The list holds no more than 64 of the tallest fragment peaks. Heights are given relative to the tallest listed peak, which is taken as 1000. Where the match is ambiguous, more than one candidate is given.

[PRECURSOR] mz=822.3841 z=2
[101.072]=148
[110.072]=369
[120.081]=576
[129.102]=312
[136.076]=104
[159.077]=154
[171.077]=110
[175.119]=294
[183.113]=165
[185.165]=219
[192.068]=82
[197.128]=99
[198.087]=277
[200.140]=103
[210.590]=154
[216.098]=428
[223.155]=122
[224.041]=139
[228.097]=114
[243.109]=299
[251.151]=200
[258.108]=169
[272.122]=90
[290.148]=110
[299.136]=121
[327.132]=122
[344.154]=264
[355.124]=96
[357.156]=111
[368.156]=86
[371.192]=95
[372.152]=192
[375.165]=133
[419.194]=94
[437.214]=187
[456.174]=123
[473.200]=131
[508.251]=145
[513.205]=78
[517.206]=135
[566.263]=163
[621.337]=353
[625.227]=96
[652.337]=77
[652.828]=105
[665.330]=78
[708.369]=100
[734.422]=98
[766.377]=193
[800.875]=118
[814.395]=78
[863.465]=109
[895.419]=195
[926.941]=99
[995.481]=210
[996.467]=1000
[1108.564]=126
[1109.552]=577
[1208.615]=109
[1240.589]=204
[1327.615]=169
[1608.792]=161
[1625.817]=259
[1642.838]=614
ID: ASGTSMITETVFEN[Deamidated]R (99%)
Calculated monoisotopic mass: 1642.7509 Da
Matched intensity: 39%
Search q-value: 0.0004
Protein match: UDP-N-acetylglucosamine 1-carboxyvinyltransferase 1 (murAA, P70965)
Location: 318-332
Species: Bacillus subtilis
Fragment matches:
- imm(F), 120.081
- b2, 159.077
- y1, 175.119
- b3-18, 198.087
- b3, 216.098
- y2, 290.148
- b4-18, 299.136
- y3, 419.194
- b6-18, 517.206
- y4, 566.263
- y5, 665.330
- y6, 766.377
- y7, 895.419
- y8, 996.467
- y9, 1109.552
- y10, 1240.589
- y11, 1327.615

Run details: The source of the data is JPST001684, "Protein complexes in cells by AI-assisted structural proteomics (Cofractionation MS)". Sample from Bacillus subtilis subsp. subtilis str. 168. Protease: trypsin. Analysis was carried out on Q Exactive.